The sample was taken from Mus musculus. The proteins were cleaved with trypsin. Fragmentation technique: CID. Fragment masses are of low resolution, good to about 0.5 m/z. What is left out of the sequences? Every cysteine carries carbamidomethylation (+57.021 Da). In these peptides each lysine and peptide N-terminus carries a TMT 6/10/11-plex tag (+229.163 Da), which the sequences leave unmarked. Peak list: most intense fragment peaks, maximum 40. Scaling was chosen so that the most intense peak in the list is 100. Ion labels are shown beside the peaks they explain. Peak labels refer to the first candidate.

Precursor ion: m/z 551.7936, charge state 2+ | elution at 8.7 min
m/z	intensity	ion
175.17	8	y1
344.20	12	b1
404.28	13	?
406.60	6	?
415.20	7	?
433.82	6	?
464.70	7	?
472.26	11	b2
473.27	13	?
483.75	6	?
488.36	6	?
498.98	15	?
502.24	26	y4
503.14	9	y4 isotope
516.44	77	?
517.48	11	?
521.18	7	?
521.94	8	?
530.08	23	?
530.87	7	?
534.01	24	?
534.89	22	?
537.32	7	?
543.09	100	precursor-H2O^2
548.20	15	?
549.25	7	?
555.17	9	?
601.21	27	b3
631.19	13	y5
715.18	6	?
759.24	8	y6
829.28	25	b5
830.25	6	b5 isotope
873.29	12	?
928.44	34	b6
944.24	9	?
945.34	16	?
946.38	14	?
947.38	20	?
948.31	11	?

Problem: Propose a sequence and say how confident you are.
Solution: NQENNVR
ID confidence: 99%
Alternatives: nothing close

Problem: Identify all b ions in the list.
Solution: b1, b2, b3, b5 and b6.

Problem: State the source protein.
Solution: Neutral amino acid transporter 9 (Slc38a9, Q8BGD6), residues 384 to 390.

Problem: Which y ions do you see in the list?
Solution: y1, y4, y5 and y6.